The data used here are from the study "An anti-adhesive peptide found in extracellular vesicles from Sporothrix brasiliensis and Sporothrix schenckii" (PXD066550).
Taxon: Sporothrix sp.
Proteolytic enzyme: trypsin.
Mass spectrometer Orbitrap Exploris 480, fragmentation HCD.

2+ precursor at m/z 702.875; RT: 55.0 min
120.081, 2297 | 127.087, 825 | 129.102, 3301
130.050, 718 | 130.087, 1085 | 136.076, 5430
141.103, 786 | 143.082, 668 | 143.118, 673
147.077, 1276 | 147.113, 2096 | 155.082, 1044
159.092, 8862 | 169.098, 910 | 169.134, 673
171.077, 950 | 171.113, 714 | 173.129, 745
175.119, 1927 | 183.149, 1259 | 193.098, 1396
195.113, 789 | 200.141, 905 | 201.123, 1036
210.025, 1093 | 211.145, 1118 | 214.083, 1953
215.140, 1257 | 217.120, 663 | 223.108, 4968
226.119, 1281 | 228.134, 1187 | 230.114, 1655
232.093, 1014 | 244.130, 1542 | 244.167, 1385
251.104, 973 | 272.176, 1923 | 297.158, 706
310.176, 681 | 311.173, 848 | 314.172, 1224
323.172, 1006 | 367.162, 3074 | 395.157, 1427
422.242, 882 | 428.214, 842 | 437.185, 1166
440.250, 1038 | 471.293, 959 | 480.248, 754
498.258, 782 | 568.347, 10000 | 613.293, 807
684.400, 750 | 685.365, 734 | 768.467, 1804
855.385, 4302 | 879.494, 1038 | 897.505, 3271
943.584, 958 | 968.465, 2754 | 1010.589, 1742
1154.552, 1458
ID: SSGYIESLPPQVK
Conf.: confident
PTMs: none; Molecular formula: C63H101N15O21; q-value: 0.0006; Neutral mass: 1403.735 Da; Stretches of unproven order: S1-G3, S7-L8, P10-V12
Ion assignments: 147.113 y1 +K, 471.293 y4 +PQV, 568.347 y5 +P, 768.467 y7 +SL, 897.505 y8 +E, 1010.589 y9 +I, 232.093 b3 +SSG, 395.157 b4 +Y, 129.102 y1-H2O, 130.087 y1-NH3, 879.494 y8-H2O, 440.250 y8-H2O^2, 214.083 b3-H2O, 147.077 a2, 367.162 a4, 323.172 int(PPQ), 422.242 int(PPQV), 136.076 immonium Y